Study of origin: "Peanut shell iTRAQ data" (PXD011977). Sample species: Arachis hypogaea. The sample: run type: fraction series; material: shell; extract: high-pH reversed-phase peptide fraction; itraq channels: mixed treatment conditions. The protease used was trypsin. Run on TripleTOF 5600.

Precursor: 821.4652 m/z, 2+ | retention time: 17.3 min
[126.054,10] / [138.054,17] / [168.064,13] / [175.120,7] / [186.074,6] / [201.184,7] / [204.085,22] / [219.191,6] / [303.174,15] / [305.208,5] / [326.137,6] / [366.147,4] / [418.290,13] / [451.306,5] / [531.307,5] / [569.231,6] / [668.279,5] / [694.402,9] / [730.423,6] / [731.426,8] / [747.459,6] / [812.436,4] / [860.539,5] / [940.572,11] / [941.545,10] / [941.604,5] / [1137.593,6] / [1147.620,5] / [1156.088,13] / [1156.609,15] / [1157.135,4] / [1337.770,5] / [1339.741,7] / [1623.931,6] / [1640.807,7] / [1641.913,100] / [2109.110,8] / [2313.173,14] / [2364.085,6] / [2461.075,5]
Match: [iTRAQ8plex]-TVLELHINDQR
ID confidence: strong
Also possible: nothing close
PTMs: an iTRAQ 8-plex tag on the N-terminus | Formula: C64[13C]7H120N21[15N]O22 | Precursor error: +0.3 ppm | Cleavages seen: 5 of 10 | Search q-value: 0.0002
Annotated peaks: 175.120 is y1+, 303.174 is y2+, 1137.593 is y9+, 747.459 is b4+, 860.539 is b5+, 1339.741 is b9+, 1641.913 is parent+